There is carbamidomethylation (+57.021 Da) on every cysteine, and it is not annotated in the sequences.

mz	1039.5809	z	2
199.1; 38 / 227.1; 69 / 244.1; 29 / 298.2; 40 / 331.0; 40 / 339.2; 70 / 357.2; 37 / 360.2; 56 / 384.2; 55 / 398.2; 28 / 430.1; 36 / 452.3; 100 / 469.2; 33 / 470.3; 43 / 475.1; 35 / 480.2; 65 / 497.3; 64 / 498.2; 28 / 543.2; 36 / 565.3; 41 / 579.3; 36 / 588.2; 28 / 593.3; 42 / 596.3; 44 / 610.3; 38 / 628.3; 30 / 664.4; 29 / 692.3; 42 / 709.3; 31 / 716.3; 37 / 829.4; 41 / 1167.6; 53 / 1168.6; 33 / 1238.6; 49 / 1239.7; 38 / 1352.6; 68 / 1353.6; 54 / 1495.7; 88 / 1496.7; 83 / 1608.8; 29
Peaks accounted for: y3 at 360.2, y4 at 475.1, y5 at 588.2, y6 at 716.3, y7 at 829.4, y10 at 1167.6, y11 at 1238.6, y12 at 1352.6, y13 at 1495.7, y14 at 1608.8, b2 at 227.1, b3 at 298.2, b5 at 470.3, b5-H2O at 452.3, b6-H2O at 565.3, a2 at 199.1, y10 isotope at 1168.6, y11 isotope at 1239.7, y12 isotope at 1353.6, y13 isotope at 1496.7
First choice: IIAATIE[Methyl]NAQPILQIDNAR 90%
Molecular formula: C91H156N26O29; Calculated mass: 2077.1532 Da; Error: -2.8 ppm; Bonds covered: 12 of 18; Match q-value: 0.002; Protein: Keratin, type I cytoskeletal 16 (KRT16, P08779); Protein's organism: Homo sapiens; Order taken from the database: A4-T5, Q10-I12, N17-R19

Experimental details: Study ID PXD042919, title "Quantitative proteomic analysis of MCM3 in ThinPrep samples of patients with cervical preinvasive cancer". The sample comes from Homo sapiens. Pilot clinical proteomics study testing whether proteins measured in residual ThinPrep cervical cytology samples (notably MCM3 and EVPL) can discriminate women with no lesion (NILM), ASC-US and low-grade lesion or worse (≥LSIL). These runs are the label-free DDA shotgun analyses of individual patient ThinPrep samples, measured in monthly batches on two Orbitrap instruments; targeted PRM was used for quantification. Recorded for this sample: material: cervical cytology cells (ThinPrep liquid-based sample); method: Orbitrap Fusion Lumos, DDA. Enzymatic digestion was performed using trypsin. Fragments were measured at unit resolution, so match them within 0.5 m/z.